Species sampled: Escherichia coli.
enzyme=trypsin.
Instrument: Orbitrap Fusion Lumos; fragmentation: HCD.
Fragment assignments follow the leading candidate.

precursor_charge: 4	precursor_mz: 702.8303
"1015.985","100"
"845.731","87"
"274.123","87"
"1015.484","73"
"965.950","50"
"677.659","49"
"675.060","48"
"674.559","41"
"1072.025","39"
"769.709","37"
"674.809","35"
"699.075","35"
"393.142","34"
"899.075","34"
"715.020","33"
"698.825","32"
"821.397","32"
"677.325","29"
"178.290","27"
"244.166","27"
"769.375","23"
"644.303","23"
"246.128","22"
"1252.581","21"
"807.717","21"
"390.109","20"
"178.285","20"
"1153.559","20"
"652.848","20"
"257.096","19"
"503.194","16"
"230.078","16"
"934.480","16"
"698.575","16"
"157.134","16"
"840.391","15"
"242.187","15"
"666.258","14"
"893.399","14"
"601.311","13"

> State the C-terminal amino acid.
It is lysine (K).

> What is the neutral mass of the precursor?
2807.292 Da [(m/z − 1.00728) × 4].

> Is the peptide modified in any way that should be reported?
Reportable modification: yes; carbamidomethylation on C2 and carbamidomethylation on C16.

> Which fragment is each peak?
- y2 +PK, 244.166
- y5 +HGY, 601.311
- y7 +GY, 821.397
- y8 +L, 934.480
- y11 +SAC(cam), 1252.581
- y17 2+, 965.950
- y17 3+, 644.303
- y18 2+ +V, 1015.484
- y18 3+, 677.325
- y19 2+ +I, 1072.025
- y19 3+, 715.020
- y20 2+ +Y, 1153.559
- y20 3+, 769.375
- y21 3+ +D, 807.717
- y22 3+ +N, 845.731
- y23 3+ +C(cam), 899.075
- y23 4+, 674.559
- b2 +IC(cam), 274.123
- b4 +ND, 503.194
- b5 +Y, 666.258
- a2, 246.128
- parent-NH3 4+, 698.575
- int. ND, 230.078
- int. C(cam)ND, 390.109
- int. NDY, 393.142
- y23 4+ M+1, 674.809
- y23 4+ M+2, 675.060
- y18 3+ M+1, 677.659
- parent-NH3 4+ M+1, 698.825
- parent-NH3 4+ M+2, 699.075
- y20 3+ M+1, 769.709
- y18 2+ M+1, 1015.985

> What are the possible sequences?
IC(cam)NDYIVNEQHAVSAC(cam)LGYHGYPK
Assignment confidence: confident, 99%